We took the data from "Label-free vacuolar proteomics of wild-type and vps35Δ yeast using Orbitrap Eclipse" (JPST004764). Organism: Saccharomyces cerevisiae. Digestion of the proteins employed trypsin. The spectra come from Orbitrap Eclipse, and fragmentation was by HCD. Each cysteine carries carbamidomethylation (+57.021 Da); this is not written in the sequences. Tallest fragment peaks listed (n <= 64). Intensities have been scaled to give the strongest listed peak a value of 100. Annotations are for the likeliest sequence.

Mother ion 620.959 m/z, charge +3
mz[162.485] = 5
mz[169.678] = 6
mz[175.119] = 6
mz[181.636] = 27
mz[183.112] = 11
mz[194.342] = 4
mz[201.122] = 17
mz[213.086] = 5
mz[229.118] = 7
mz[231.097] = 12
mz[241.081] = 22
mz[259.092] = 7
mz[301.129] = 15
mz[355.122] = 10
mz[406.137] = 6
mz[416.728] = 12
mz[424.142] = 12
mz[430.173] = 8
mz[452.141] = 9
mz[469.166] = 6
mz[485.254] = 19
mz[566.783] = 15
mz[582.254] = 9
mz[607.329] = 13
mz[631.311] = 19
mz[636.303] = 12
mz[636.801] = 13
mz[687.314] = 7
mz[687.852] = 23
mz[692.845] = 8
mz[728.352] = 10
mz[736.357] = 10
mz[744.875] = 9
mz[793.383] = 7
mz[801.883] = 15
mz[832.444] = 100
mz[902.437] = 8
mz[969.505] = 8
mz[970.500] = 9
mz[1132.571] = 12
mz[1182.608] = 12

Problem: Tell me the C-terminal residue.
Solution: That is arginine (R).

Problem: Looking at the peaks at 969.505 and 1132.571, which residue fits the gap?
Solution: A residue mass of 163.063, that of tyrosine (Y), matches the observed gap of 163.066.

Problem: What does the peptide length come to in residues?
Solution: Length: 14 residues.

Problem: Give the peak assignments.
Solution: {"832.444": "y6", "687.852": "y10++", "241.081": "b2-H2O", "631.311": "y9++", "485.254": "y7++", "301.129": "int YH", "566.783": "y8++", "801.883": "y12++", "607.329": "y4", "1132.571": "y8", "416.728": "y6++", "231.097": "a2", "355.122": "b3-H2O", "736.357": "y11-NH3++", "970.500": "y7 isotope", "744.875": "y11++", "582.254": "b5-H2O", "969.505": "y7", "430.173": "int EYH", "793.383": "y12-NH3++", "259.092": "b2", "469.166": "b4-H2O", "175.119": "y1"}

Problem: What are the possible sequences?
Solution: EENNLEYHPQWFVR
Chance of being right: 99%
Alternatives: -